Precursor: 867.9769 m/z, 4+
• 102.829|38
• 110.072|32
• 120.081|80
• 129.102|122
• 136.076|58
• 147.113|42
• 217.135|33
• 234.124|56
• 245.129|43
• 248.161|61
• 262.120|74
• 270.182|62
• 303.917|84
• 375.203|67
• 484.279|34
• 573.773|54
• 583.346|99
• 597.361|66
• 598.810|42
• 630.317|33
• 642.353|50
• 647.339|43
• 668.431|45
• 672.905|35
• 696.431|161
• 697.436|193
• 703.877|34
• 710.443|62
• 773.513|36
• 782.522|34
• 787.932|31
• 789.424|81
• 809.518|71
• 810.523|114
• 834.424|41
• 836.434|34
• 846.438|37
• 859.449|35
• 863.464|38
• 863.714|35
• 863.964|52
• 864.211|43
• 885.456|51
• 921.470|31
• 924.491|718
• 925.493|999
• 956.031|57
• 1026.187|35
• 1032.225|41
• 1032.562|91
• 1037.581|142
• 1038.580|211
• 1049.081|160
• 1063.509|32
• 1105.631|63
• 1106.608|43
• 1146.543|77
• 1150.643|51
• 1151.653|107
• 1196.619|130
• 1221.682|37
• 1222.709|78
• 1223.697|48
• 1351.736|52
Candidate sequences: {"NFLKEVDAGGDLISVSHLNDSDKLQLLSLVTK": "highly likely"}
Formula: C153H254N40O51
Error: +7.9 ppm
Share of listed intensity explained: 24%
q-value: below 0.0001
Protein: Gasdermin-E (Gsdme, Q9Z2D3)
Protein positions: 8-39
Stretches of unproven order: N1-F2, K4-D7, A8-D11, S14-V15, S16-D20, S21-Q25, L26-V30
Peak labels:
• 102.829|38 ?
• 110.072|32 immonium H
• 120.081|80 immonium F
• 129.102|122 y1-H2O+
• 136.076|58 ?
• 147.113|42 y1+
• 217.135|33 ?
• 234.124|56 a2+
• 245.129|43 ?
• 248.161|61 y2+
• 262.120|74 b2+
• 270.182|62 ?
• 303.917|84 ?
• 375.203|67 b3+
• 484.279|34 ?
• 573.773|54 b11++
• 583.346|99 ?
• 597.361|66 ?
• 598.810|42 ?
• 630.317|33 b12++
• 642.353|50 ?
• 647.339|43 ?
• 668.431|45 ?
• 672.905|35 y12++
• 696.431|161 ?
• 697.436|193 ?
• 703.877|34 ?
• 710.443|62 ?
• 773.513|36 y7+
• 782.522|34 ?
• 787.932|31 ?
• 789.424|81 ?
• 809.518|71 ?
• 810.523|114 ?
• 834.424|41 ?
• 836.434|34 ?
• 846.438|37 b7+
• 859.449|35 ?
• 863.464|38 p-H2O++++
• 863.714|35 p-NH3++++
• 863.964|52 p-NH3++++ M+1
• 864.211|43 p-NH3++++ M+2
• 885.456|51 ?
• 921.470|31 ?
• 924.491|718 ?
• 925.493|999 ?
• 956.031|57 y17++
• 1026.187|35 ?
• 1032.225|41 y29+++
• 1032.562|91 y29+++ M+1
• 1037.581|142 ?
• 1038.580|211 ?
• 1049.081|160 y19++
• 1063.509|32 ?
• 1105.631|63 y20++
• 1106.608|43 ?
• 1146.543|77 b11+
• 1150.643|51 ?
• 1151.653|107 ?
• 1196.619|130 ?
• 1221.682|37 ?
• 1222.709|78 ?
• 1223.697|48 ?
• 1351.736|52 ?
Looks chimeric with: VGLLEALLPGQPEAVAR, charge 2, m/z 867.00; its peaks: b3+ 270.18, b6+ 583.35, y6+ 642.35, b7+ 696.43, b8+ 809.52, y9+ 924.49, y10+ 1037.58

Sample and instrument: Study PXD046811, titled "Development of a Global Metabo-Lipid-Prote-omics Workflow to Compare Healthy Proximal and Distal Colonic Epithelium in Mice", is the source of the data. Taxon: Mus musculus. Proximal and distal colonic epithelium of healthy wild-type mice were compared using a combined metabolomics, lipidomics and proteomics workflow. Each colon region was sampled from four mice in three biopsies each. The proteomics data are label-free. Recorded for this sample: genotype: wild type; health: healthy. Digestion enzyme: trypsin. Instrument: Q Exactive HF-X, HCD.